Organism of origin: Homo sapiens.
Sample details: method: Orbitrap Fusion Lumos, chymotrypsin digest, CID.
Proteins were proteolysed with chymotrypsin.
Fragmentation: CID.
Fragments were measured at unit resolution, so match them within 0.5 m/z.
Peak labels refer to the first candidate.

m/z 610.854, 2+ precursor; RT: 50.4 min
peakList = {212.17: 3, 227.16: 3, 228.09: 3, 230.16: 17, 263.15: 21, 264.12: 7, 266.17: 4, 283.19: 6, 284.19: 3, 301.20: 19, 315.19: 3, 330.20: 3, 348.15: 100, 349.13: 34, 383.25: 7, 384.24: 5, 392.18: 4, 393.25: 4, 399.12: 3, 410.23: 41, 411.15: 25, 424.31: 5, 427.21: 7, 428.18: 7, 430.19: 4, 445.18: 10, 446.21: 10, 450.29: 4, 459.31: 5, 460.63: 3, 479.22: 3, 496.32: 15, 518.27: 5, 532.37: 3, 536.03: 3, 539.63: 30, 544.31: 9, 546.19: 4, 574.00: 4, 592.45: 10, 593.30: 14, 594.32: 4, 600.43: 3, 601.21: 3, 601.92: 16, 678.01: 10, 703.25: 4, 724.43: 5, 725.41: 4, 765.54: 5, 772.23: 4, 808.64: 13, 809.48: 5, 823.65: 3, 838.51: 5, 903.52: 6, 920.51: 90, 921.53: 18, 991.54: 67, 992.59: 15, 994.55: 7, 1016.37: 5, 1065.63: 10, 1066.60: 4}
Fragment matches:
212.17 b2-H2O
227.16 y2
230.16 b2
283.19 b3-H2O
301.20 b3
383.25 y4
496.32 y5
601.92 parent-H2O++
724.43 y7
725.41 b7
838.51 b8
920.51 y9
921.53 y9 isotope
991.54 y10
992.59 y10 isotope
994.55 b10
1065.63 b11
1066.60 b11 isotope
Potential peptides:
1. TKAPVDLLGVAH (secure, 99%)
Mods: none | Calculated mass: 1219.6925 Da | Share of listed intensity explained: 41% | Bonds covered: 7 of 11 | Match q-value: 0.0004 | Protein match: Complement C4-A (C4A, P0C0L4) | Position in protein: 1203-1214 | Protein's organism: Homo sapiens | Precursor neutral mass: 1219.693 Da | Cleavage: one end was not made by the enzyme | Order not fixed by the main ion series: T1-K2, P4-V5, D6-L7, G9-V10